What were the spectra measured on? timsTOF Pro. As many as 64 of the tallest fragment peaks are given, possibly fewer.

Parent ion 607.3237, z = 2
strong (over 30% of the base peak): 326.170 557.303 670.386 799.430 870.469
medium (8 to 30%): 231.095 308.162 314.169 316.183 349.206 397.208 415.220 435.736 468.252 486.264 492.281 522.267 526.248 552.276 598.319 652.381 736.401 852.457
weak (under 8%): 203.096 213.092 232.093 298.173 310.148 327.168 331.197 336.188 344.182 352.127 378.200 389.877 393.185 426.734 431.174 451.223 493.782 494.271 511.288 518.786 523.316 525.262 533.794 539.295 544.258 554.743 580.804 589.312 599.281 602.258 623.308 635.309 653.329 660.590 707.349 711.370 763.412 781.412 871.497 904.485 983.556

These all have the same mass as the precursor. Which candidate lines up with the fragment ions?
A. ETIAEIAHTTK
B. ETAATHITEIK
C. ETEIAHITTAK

Option A: ETIAEIAHTTK.

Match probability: 0.99
Explained peaks: 349.206 y3, 486.264 y4, 557.303 y5, 670.386 y6, 799.430 y7, 870.469 y8, 435.736 y8++, 983.556 y9, 492.281 y9++, 231.095 b2, 344.182 b3, 415.220 b4, 544.258 b5, 331.197 y3-H2O, 468.252 y4-H2O, 539.295 y5-H2O, 652.381 y6-H2O, 781.412 y7-H2O, 852.457 y8-H2O, 426.734 y8-H2O++, 533.794 y10-H2O++, 326.170 b3-H2O, 397.208 b4-H2O, 526.248 b5-H2O, 525.262 b10-H2O++, 316.183 a3, 598.319 prec-H2O++, 310.148 int. AHT, 314.169 int. IAE